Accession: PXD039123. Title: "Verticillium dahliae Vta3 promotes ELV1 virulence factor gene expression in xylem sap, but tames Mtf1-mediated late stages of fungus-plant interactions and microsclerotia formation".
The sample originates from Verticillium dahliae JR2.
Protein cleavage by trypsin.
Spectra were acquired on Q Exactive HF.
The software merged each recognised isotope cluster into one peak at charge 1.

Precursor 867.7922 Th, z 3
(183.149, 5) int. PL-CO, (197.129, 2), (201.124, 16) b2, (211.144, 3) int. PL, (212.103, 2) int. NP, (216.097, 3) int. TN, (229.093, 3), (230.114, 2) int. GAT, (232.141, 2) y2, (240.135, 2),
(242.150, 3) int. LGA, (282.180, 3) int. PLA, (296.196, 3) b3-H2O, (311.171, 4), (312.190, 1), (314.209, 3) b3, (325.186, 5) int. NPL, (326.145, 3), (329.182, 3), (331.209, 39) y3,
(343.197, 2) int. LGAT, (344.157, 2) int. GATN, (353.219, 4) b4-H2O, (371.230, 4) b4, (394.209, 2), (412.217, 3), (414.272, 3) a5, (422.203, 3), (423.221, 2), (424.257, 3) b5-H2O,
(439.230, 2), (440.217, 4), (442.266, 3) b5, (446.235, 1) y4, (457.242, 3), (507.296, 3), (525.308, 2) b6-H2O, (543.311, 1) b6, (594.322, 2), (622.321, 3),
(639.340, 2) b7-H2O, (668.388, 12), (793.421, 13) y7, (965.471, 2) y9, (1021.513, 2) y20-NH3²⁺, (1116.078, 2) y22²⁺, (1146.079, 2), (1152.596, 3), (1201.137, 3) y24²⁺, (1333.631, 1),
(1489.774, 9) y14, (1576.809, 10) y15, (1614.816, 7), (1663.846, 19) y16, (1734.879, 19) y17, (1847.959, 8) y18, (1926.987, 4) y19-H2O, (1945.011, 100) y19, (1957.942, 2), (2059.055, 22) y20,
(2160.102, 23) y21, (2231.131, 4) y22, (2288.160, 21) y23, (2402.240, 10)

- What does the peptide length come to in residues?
  It contains 26 residues.

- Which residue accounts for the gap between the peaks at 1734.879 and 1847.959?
  The spacing of 113.080 matches leucine or isoleucine (L/I), whose residue mass is 113.084.

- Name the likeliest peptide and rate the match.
  SILGATNPLASSPGTIRGDYAIDVGR - almost certain

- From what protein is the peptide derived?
  Nucleoside diphosphate kinase (BJF96_g9368, A0AA44WAW7), residues 167 to 192 (other genes whose proteins hold it: 1).

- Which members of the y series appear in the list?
  y2, y3, y4, y7, y9, y14, y15, y16, y17, y18, y19, y20, y21, y22, y23 and y24.

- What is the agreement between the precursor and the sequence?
  Using the theoretical m/z of 867.7926, one obtains an error of -0.4 ppm.